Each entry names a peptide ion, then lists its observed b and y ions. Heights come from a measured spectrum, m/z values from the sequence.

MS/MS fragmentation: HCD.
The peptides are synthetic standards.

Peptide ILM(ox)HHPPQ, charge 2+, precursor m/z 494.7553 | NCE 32
227.175;12 "b2+"
244.129;35 "y2+"
341.182;100 "y3+"
381.671;10 "y6++"
438.213;22 "y7++"
478.241;9 "y4+"
615.300;9 "y5+"
648.329;13 "b5+"
762.335;11 "y6+"
875.419;10 "y7+"

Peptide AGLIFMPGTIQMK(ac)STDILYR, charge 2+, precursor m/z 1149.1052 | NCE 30
175.119;3 "y1+"
242.150;35 "b3+"
338.182;4 "y2+"
355.234;23 "b4+"
451.266;15 "y3+"
502.302;20 "b5+"
564.350;15 "y4+"
633.343;15 "b6+"
679.377;3 "y5+"
832.937;62 "y14++"
867.457;17 "y7+"
898.458;9 "y15++"
1037.563;16 "y8+"
1168.603;12 "y9+"
1296.662;18 "y10+"
1409.746;10 "y11+"
1510.793;3 "y12+"
1567.815;4 "y13+"
1664.868;100 "y14+"
1795.908;8 "y15+"

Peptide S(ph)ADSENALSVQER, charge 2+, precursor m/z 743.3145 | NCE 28
175.119;7 "y1+"
239.043;6 "b2+"
304.162;8 "y2+"
354.070;6 "b3+"
432.220;32 "y3+"
441.102;4 "b4+"
531.289;26 "y4+"
618.321;100 "y5+"
684.187;2 "b6+"
731.405;65 "y6+"
755.224;7 "b7+"
802.442;41 "y7+"
916.485;63 "y8+"
1045.527;23 "y9+"
1132.559;40 "y10+"
1247.586;7 "y11+"

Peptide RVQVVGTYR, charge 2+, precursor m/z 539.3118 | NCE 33
175.119;100 "y1+"
256.177;6 "b2+"
291.690;4 "b5++"
338.182;8 "y2+"
370.724;4 "b7++"
384.235;8 "b3+"
439.230;3 "y3+"
483.304;22 "b4+"
496.251;16 "y4+"
582.372;40 "b5+"
595.320;23 "y5+"
639.394;27 "b6+"
694.388;25 "y6+"
740.441;59 "b7+"
822.447;47 "y7+"
903.505;48 "b8+"
921.515;67 "y8+"

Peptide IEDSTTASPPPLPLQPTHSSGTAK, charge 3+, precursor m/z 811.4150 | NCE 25
243.134;5 "b2+"
358.161;3 "b3+"
445.193;2 "b4+"
612.323;6 "y12++"
717.391;3 "y14++"
718.325;4 "b7+"
765.917;14 "y15++"
814.444;100 "y16++"
857.960;46 "y17++"
885.442;7 "y9+"
893.478;16 "y18++"
944.002;18 "y19++"
994.526;8 "y20++"
1038.042;4 "y21++"
1095.556;7 "y22++"
1223.638;4 "y12+"
1530.828;2 "y15+"

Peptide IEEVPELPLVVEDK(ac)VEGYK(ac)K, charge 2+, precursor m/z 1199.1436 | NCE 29
147.113;3 "y1+"
243.134;55 "b2+"
317.218;11 "y2+"
372.177;100 "b3+"
471.245;26 "b4+"
480.282;3 "y3+"
537.303;17 "y4+"
568.298;5 "b5+"
666.346;14 "y5+"
697.340;11 "b6+"
765.414;8 "y6+"
794.435;17 "y13++"
810.424;19 "b7+"
850.977;7 "y14++"
907.477;2 "b8+"
935.520;14 "y7+"
964.025;29 "y16++"
1013.559;4 "y17++"
1020.561;1 "b9+"
1050.547;10 "y8+"
1119.630;1 "b10+"
1179.589;19 "y9+"
1278.658;27 "y10+"
1377.726;11 "y11+"
1490.810;4 "y12+"
1587.863;60 "y13+"
1700.947;5 "y14+"
1927.042;18 "y16+"

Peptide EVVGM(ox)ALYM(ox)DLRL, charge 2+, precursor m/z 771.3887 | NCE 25
229.118;50 "b2+"
288.203;16 "y2+"
328.187;14 "b3+"
401.287;20 "y3+"
516.314;18 "y4+"
532.244;9 "b5+"
579.288;11 "y9++"
603.281;13 "b6+"
607.799;19 "y10++"
657.333;100 "y11++"
663.349;27 "y5+"
705.841;25 "b12++"
826.413;70 "y6+"
939.497;45 "y7+"
1010.534;57 "y8+"
1157.569;11 "y9+"
1214.591;54 "y10+"
1313.659;26 "y11+"